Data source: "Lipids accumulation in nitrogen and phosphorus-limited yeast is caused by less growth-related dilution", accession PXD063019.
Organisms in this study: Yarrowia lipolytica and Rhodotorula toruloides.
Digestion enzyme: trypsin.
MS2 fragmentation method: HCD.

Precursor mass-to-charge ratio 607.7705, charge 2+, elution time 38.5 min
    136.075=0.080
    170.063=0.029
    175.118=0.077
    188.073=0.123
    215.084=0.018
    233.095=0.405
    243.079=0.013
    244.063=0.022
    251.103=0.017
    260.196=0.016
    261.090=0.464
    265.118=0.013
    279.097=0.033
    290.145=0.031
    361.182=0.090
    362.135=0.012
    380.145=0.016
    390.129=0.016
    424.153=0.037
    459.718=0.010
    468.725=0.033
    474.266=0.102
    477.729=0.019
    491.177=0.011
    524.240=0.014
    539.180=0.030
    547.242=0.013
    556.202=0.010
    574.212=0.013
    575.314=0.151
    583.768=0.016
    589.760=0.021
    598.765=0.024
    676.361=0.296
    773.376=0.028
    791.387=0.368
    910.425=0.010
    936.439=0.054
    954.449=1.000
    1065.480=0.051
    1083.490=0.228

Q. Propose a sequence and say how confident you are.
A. MEYDTTLADR
P(correct): 99%

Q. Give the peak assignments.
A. y1 = 175.118, y2 = 290.145, y3 = 361.182, y4 = 474.266, y5 = 575.314, y6 = 676.361, y7 = 791.387, y8 = 954.449, y8 2+ = 477.729, y9 = 1083.490, b2 = 261.090, b3 = 424.153, b4 = 539.180, y7-H2O = 773.376, y8-H2O = 936.439, y8-H2O 2+ = 468.725, y9-H2O = 1065.480, b2-H2O = 243.079, a2 = 233.095, p-H2O 2+ = 598.765, int(YD-CO) = 251.103, int(YD) = 279.097, int(YDT-H2O) = 362.135, int(YDT) = 380.145, Imm-Y = 136.075